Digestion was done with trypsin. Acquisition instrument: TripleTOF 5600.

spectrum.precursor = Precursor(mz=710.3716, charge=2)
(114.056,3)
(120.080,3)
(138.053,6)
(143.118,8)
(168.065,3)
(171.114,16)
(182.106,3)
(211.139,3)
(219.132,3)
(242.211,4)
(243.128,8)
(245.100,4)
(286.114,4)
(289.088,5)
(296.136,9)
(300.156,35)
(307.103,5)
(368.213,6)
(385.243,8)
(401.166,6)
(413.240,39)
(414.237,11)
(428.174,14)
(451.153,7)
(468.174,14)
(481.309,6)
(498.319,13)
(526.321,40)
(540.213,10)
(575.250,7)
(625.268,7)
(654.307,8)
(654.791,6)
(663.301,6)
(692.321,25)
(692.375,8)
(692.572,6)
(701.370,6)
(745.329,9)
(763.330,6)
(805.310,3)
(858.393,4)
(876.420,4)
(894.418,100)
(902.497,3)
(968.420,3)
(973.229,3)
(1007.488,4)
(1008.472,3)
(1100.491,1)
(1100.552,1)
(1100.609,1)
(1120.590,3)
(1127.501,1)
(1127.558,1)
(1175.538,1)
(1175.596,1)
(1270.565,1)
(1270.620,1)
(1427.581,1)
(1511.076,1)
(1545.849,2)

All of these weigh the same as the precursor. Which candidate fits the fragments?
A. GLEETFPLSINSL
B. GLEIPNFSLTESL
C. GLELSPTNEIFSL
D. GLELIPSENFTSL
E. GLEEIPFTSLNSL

GLELIPSENFTSL, choice D.

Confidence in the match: 99%
Interpreted peaks: 219.132: y2, 894.418: y8, 1007.488: y9, 1120.590: y10, 171.114: b2, 300.156: b3, 413.240: b4, 526.321: b5, 1100.552: b10, 692.321: y6-H2O, 876.420: y8-H2O, 1270.620: b12-H2O, 143.118: a2, 385.243: a4, 701.370: precursor-H2O^2, 428.174: int. PSEN, 120.080: immonium F